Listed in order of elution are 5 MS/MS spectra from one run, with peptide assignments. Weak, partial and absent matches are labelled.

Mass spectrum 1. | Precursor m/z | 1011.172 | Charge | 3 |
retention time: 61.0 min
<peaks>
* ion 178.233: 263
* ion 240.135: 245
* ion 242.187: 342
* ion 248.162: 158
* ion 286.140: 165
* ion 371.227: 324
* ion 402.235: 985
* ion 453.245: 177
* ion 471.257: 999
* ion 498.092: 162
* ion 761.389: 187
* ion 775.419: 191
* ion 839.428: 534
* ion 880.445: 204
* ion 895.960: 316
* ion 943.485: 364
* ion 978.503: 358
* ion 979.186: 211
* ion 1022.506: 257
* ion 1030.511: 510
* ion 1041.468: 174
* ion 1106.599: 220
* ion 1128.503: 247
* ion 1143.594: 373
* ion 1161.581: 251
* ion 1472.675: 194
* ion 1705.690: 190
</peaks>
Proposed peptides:
1) LKEGLDISHLQGQEELLSSQEKS(ph)PGTK, probability 0.90
Share of listed intensity explained: 71%
Interpreted peaks:
<peaks>
* ion 178.233: 263 (unknown)
* ion 240.135: 245 (unknown)
* ion 242.187: 342 (b2)
* ion 248.162: 158 (y2)
* ion 286.140: 165 (int(GLD))
* ion 371.227: 324 (b3)
* ion 402.235: 985 (y4)
* ion 453.245: 177 (unknown)
* ion 471.257: 999 (y5-98)
* ion 498.092: 162 (unknown)
* ion 761.389: 187 (unknown)
* ion 775.419: 191 (unknown)
* ion 839.428: 534 (b15^2)
* ion 880.445: 204 (unknown)
* ion 895.960: 316 (b16^2)
* ion 943.485: 364 (y9-98)
* ion 978.503: 358 (precursor-98^3)
* ion 979.186: 211 (unknown)
* ion 1022.506: 257 (unknown)
* ion 1030.511: 510 (y10-98)
* ion 1041.468: 174 (y9)
* ion 1106.599: 220 (b10)
* ion 1128.503: 247 (y10)
* ion 1143.594: 373 (y11-98)
* ion 1161.581: 251 (unknown)
* ion 1472.675: 194 (unknown)
* ion 1705.690: 190 (unknown)
</peaks>

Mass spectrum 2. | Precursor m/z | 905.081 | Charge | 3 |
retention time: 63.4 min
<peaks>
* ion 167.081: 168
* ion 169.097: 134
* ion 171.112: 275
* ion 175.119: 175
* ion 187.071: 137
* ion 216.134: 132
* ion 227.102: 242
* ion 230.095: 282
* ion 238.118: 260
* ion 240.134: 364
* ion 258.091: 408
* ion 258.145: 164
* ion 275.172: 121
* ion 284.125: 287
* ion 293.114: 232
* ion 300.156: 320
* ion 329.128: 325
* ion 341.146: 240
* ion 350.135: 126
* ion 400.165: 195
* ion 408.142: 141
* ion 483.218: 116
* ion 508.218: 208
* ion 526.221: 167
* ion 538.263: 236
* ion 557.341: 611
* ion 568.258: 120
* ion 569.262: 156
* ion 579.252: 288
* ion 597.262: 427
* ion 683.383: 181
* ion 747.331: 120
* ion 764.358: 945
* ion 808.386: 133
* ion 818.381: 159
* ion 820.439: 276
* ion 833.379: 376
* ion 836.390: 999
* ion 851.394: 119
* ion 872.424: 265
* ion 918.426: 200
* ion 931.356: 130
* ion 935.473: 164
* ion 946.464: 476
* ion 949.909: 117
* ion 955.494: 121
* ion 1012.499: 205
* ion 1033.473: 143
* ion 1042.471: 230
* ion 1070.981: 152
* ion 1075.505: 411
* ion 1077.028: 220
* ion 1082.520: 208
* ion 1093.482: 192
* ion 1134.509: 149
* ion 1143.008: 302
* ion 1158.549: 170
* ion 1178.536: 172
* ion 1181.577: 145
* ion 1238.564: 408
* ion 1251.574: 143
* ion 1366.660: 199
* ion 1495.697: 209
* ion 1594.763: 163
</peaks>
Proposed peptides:
1) LGEYEDVSKVEKYEIS(ph)PEAYER, probability 0.99
Share of listed intensity explained: 36%
Interpreted peaks:
<peaks>
* ion 167.081: 168 (unknown)
* ion 169.097: 134 (unknown)
* ion 171.112: 275 (b2)
* ion 175.119: 175 (y1)
* ion 187.071: 137 (unknown)
* ion 216.134: 132 (unknown)
* ion 227.102: 242 (unknown)
* ion 230.095: 282 (unknown)
* ion 238.118: 260 (unknown)
* ion 240.134: 364 (unknown)
* ion 258.091: 408 (unknown)
* ion 258.145: 164 (unknown)
* ion 275.172: 121 (unknown)
* ion 284.125: 287 (unknown)
* ion 293.114: 232 (unknown)
* ion 300.156: 320 (b3)
* ion 329.128: 325 (unknown)
* ion 341.146: 240 (unknown)
* ion 350.135: 126 (int(GEY))
* ion 400.165: 195 (unknown)
* ion 408.142: 141 (int(YED))
* ion 483.218: 116 (unknown)
* ion 508.218: 208 (unknown)
* ion 526.221: 167 (unknown)
* ion 538.263: 236 (y4)
* ion 557.341: 611 (unknown)
* ion 568.258: 120 (unknown)
* ion 569.262: 156 (unknown)
* ion 579.252: 288 (unknown)
* ion 597.262: 427 (unknown)
* ion 683.383: 181 (unknown)
* ion 747.331: 120 (y6-17)
* ion 764.358: 945 (y6)
* ion 808.386: 133 (unknown)
* ion 818.381: 159 (unknown)
* ion 820.439: 276 (unknown)
* ion 833.379: 376 (y7-98)
* ion 836.390: 999 (unknown)
* ion 851.394: 119 (unknown)
* ion 872.424: 265 (precursor-98^3)
* ion 918.426: 200 (unknown)
* ion 931.356: 130 (y7)
* ion 935.473: 164 (unknown)
* ion 946.464: 476 (y8-98)
* ion 949.909: 117 (unknown)
* ion 955.494: 121 (unknown)
* ion 1012.499: 205 (y17-98^2)
* ion 1033.473: 143 (unknown)
* ion 1042.471: 230 (unknown)
* ion 1070.981: 152 (unknown)
* ion 1075.505: 411 (y9-98)
* ion 1077.028: 220 (y18-98^2)
* ion 1082.520: 208 (unknown)
* ion 1093.482: 192 (unknown)
* ion 1134.509: 149 (unknown)
* ion 1143.008: 302 (unknown)
* ion 1158.549: 170 (y19-98^2)
* ion 1178.536: 172 (unknown)
* ion 1181.577: 145 (unknown)
* ion 1238.564: 408 (y10-98)
* ion 1251.574: 143 (unknown)
* ion 1366.660: 199 (y11-98)
* ion 1495.697: 209 (y12-98)
* ion 1594.763: 163 (y13-98)
</peaks>

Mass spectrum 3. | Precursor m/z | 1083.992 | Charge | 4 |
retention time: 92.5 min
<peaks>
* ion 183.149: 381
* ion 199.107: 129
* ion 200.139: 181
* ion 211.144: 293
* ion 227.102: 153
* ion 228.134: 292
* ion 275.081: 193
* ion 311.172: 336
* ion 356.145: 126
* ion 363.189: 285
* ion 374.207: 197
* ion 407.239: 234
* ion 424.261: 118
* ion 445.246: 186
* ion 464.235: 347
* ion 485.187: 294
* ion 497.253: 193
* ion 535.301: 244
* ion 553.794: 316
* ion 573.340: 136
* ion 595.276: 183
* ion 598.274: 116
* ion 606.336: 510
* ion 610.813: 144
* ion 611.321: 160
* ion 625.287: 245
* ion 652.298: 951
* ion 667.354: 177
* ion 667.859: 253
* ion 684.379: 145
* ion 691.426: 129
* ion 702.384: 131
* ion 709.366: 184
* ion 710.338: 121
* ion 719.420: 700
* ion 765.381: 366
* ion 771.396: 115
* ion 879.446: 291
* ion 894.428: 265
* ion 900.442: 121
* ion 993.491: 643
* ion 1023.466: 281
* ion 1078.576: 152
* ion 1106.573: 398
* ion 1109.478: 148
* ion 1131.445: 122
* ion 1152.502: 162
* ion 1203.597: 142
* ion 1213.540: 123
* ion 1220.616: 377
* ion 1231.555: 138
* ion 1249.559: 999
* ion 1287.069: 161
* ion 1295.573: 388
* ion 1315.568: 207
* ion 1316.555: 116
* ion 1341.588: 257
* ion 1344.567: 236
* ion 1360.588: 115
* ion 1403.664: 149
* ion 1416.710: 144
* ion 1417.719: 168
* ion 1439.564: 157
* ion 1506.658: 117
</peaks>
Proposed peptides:
1) GLVHQAIC(cam)NLNITLPIYAKES(ph)ES(ph)DQEPEEEIGMTSEK, probability 0.30
2) GLVHQAIC(cam)NLNITLPIY(ph)AKES(ph)ESDQEPEEEIGMTSEK, probability 0.25
3) GLVHQAIC(cam)NLNITLPIY(ph)AKESES(ph)DQEPEEEIGMTSEK, probability 0.20
4) GLVHQAIC(cam)NLNIT(ph)LPIYAKES(ph)ESDQEPEEEIGMTSEK, probability 0.10
Interpreted peaks under the best match:
<peaks>
* ion 183.149: 381 (int(LP-28))
* ion 199.107: 129 (int(EP-28))
* ion 200.139: 181 (int(AK))
* ion 211.144: 293 (int(LP))
* ion 227.102: 153 (int(EP))
* ion 228.134: 292 (int(NL))
* ion 275.081: 193 (int(C(cam)N))
* ion 311.172: 336 (unknown)
* ion 356.145: 126 (int(EPE))
* ion 363.189: 285 (y3)
* ion 374.207: 197 (int(PIY))
* ion 407.239: 234 (b4)
* ion 424.261: 118 (unknown)
* ion 445.246: 186 (int(PIYA))
* ion 464.235: 347 (y4)
* ion 485.187: 294 (int(EPEE))
* ion 497.253: 193 (b9^2)
* ion 535.301: 244 (b5)
* ion 553.794: 316 (b10^2)
* ion 573.340: 136 (int(PIYAK))
* ion 595.276: 183 (y5)
* ion 598.274: 116 (int(PEEEI))
* ion 606.336: 510 (b6)
* ion 610.813: 144 (b11^2)
* ion 611.321: 160 (unknown)
* ion 625.287: 245 (y11^2)
* ion 652.298: 951 (y6)
* ion 667.354: 177 (b12^2)
* ion 667.859: 253 (b12^2 13C)
* ion 684.379: 145 (unknown)
* ion 691.426: 129 (a7)
* ion 702.384: 131 (b7-17)
* ion 709.366: 184 (b13-17^2)
* ion 710.338: 121 (unknown)
* ion 719.420: 700 (b7)
* ion 765.381: 366 (y7)
* ion 771.396: 115 (unknown)
* ion 879.446: 291 (b8)
* ion 894.428: 265 (y8)
* ion 900.442: 121 (unknown)
* ion 993.491: 643 (b9)
* ion 1023.466: 281 (y9)
* ion 1078.576: 152 (a10)
* ion 1106.573: 398 (b10)
* ion 1109.478: 148 (unknown)
* ion 1131.445: 122 (unknown)
* ion 1152.502: 162 (y10)
* ion 1203.597: 142 (b11-17)
* ion 1213.540: 123 (unknown)
* ion 1220.616: 377 (b11)
* ion 1231.555: 138 (y11-18)
* ion 1249.559: 999 (y11)
* ion 1287.069: 161 (unknown)
* ion 1295.573: 388 (unknown)
* ion 1315.568: 207 (unknown)
* ion 1316.555: 116 (unknown)
* ion 1341.588: 257 (unknown)
* ion 1344.567: 236 (y23-98^2)
* ion 1360.588: 115 (y12-18)
* ion 1403.664: 149 (unknown)
* ion 1416.710: 144 (unknown)
* ion 1417.719: 168 (b13-17)
* ion 1439.564: 157 (unknown)
* ion 1506.658: 117 (y13)
</peaks>

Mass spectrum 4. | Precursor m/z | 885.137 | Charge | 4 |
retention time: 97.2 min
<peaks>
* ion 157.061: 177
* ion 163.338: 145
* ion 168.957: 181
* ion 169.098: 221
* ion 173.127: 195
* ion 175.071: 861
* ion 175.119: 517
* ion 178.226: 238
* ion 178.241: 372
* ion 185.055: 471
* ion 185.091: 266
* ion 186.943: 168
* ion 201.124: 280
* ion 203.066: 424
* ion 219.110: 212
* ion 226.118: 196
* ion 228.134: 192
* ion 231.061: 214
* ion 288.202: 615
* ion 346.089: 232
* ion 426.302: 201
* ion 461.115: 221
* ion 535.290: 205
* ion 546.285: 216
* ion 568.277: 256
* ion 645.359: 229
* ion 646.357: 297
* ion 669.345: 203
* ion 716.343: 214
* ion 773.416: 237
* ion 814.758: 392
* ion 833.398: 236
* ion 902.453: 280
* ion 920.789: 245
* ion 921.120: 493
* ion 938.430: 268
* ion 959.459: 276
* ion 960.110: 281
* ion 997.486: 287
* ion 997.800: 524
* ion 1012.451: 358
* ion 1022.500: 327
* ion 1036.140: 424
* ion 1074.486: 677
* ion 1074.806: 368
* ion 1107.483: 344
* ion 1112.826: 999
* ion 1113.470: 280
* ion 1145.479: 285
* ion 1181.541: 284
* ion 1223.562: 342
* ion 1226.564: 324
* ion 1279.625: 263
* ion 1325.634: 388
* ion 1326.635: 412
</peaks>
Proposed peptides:
1) DSDDDDDVTVTVDRDRFMDEFFEQVEEIR, probability 0.90
Share of listed intensity explained: 34%
Interpreted peaks:
<peaks>
* ion 157.061: 177 (unknown)
* ion 163.338: 145 (unknown)
* ion 168.957: 181 (unknown)
* ion 169.098: 221 (unknown)
* ion 173.127: 195 (unknown)
* ion 175.071: 861 (a2)
* ion 175.119: 517 (y1)
* ion 178.226: 238 (unknown)
* ion 178.241: 372 (unknown)
* ion 185.055: 471 (b2-18)
* ion 185.091: 266 (unknown)
* ion 186.943: 168 (unknown)
* ion 201.124: 280 (unknown)
* ion 203.066: 424 (b2)
* ion 219.110: 212 (unknown)
* ion 226.118: 196 (unknown)
* ion 228.134: 192 (unknown)
* ion 231.061: 214 (unknown)
* ion 288.202: 615 (y2)
* ion 346.089: 232 (int(DDD))
* ion 426.302: 201 (unknown)
* ion 461.115: 221 (int(DDDD))
* ion 535.290: 205 (unknown)
* ion 546.285: 216 (y4)
* ion 568.277: 256 (unknown)
* ion 645.359: 229 (y5)
* ion 646.357: 297 (unknown)
* ion 669.345: 203 (unknown)
* ion 716.343: 214 (unknown)
* ion 773.416: 237 (y6)
* ion 814.758: 392 (unknown)
* ion 833.398: 236 (unknown)
* ion 902.453: 280 (y7)
* ion 920.789: 245 (y22^3)
* ion 921.120: 493 (y22^3 13C)
* ion 938.430: 268 (unknown)
* ion 959.459: 276 (unknown)
* ion 960.110: 281 (unknown)
* ion 997.486: 287 (y24^3)
* ion 997.800: 524 (unknown)
* ion 1012.451: 358 (unknown)
* ion 1022.500: 327 (unknown)
* ion 1036.140: 424 (unknown)
* ion 1074.486: 677 (unknown)
* ion 1074.806: 368 (unknown)
* ion 1107.483: 344 (unknown)
* ion 1112.826: 999 (unknown)
* ion 1113.470: 280 (unknown)
* ion 1145.479: 285 (unknown)
* ion 1181.541: 284 (unknown)
* ion 1223.562: 342 (unknown)
* ion 1226.564: 324 (unknown)
* ion 1279.625: 263 (unknown)
* ion 1325.634: 388 (y10)
* ion 1326.635: 412 (y10 13C)
</peaks>

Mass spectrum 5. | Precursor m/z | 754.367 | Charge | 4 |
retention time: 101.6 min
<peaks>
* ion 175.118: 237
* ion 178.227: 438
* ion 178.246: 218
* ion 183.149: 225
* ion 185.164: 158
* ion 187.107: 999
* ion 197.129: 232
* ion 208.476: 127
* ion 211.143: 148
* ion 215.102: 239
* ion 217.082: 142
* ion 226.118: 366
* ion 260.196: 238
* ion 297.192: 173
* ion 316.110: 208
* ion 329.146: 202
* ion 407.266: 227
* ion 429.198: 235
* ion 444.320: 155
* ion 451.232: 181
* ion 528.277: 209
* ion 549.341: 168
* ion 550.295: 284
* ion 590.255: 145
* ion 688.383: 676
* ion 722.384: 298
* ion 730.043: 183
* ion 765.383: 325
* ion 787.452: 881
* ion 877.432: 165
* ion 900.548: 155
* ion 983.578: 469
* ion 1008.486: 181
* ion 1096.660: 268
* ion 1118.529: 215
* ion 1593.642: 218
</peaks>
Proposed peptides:
1) DVNNFDQDFTREEPILT(ph)LVDEAIIK, probability 0.85
Share of listed intensity explained: 55%
Interpreted peaks:
<peaks>
* ion 175.118: 237 (unknown)
* ion 178.227: 438 (unknown)
* ion 178.246: 218 (unknown)
* ion 183.149: 225 (int(PI-28))
* ion 185.164: 158 (unknown)
* ion 187.107: 999 (a2)
* ion 197.129: 232 (unknown)
* ion 208.476: 127 (unknown)
* ion 211.143: 148 (int(PI))
* ion 215.102: 239 (b2)
* ion 217.082: 142 (unknown)
* ion 226.118: 366 (unknown)
* ion 260.196: 238 (y2)
* ion 297.192: 173 (unknown)
* ion 316.110: 208 (int(DEA))
* ion 329.146: 202 (b3)
* ion 407.266: 227 (unknown)
* ion 429.198: 235 (int(DEAI))
* ion 444.320: 155 (y4)
* ion 451.232: 181 (unknown)
* ion 528.277: 209 (unknown)
* ion 549.341: 168 (unknown)
* ion 550.295: 284 (unknown)
* ion 590.255: 145 (b5)
* ion 688.383: 676 (y6)
* ion 722.384: 298 (unknown)
* ion 730.043: 183 (unknown)
* ion 765.383: 325 (unknown)
* ion 787.452: 881 (y7)
* ion 877.432: 165 (unknown)
* ion 900.548: 155 (y8)
* ion 983.578: 469 (y9-98)
* ion 1008.486: 181 (unknown)
* ion 1096.660: 268 (y10-98)
* ion 1118.529: 215 (unknown)
* ion 1593.642: 218 (b13-17)
</peaks>

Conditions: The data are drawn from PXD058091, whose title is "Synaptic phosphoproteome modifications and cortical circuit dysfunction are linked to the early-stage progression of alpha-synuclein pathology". The material is from Mus musculus. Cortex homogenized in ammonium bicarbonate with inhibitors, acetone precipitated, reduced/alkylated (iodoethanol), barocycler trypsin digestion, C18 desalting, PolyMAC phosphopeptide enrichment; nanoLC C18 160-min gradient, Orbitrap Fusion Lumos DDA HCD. Conditions of this sample: strain: C57; material: sensorimotor cortex homogenate; treatment: alpha-synuclein preformed fibrils; time: 3 months post-injection; extract: phosphopeptide enrichment (PolyMAC). The peptides result from digestion with trypsin. Fragment spectra were generated by HCD and measured on Orbitrap Fusion Lumos.